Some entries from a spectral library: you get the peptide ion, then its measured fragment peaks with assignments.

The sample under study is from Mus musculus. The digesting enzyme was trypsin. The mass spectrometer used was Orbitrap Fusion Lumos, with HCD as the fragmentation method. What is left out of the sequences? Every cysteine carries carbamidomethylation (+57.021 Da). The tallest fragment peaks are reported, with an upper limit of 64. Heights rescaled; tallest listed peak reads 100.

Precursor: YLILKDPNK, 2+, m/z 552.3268
• (128.107 : 28)
• (129.102 : 33) y1-H2O
• (136.076 : 39) immonium Y
• (147.113 : 22) y1
• (155.119 : 10)
• (159.091 : 13)
• (173.128 : 98)
• (175.119 : 10)
• (178.265 : 38)
• (183.112 : 21)
• (199.181 : 13)
• (201.123 : 77)
• (212.103 : 13)
• (214.071 : 11)
• (244.166 : 9)
• (244.213 : 15)
• (245.059 : 82)
• (249.160 : 87) a2
• (261.156 : 11) y2
• (272.124 : 40)
• (277.154 : 75) b2
• (282.180 : 13)
• (286.140 : 12)
• (341.182 : 11) y3-NH3
• (357.211 : 22)
• (358.209 : 100) y3
• (362.240 : 12) a3
• (373.173 : 15)
• (387.187 : 13)
• (390.240 : 24) b3
• (391.248 : 8)
• (414.253 : 17) y7++
• (432.143 : 8)
• (470.297 : 12) int(ILKD)
• (470.797 : 16) y8++
• (473.240 : 19) y4
• (476.281 : 12)
• (501.304 : 15)
• (502.301 : 9)
• (520.312 : 24)
• (534.759 : 9)
• (535.259 : 14)
• (535.751 : 11)
• (591.796 : 14)
• (601.331 : 32) y5
• (650.349 : 14)
• (666.302 : 9)
• (677.325 : 30)
• (677.821 : 56)
• (706.369 : 29)
• (714.414 : 62) y6
• (718.345 : 11)
• (726.852 : 17)
• (727.356 : 41)
• (746.441 : 46) b6
• (777.386 : 12)
• (777.878 : 14)
• (807.427 : 26)
• (816.462 : 8)
• (827.499 : 88) y7
• (967.463 : 35)
• (1050.488 : 8)
• (1068.498 : 49)
• (1069.497 : 53)
Probability: 0.99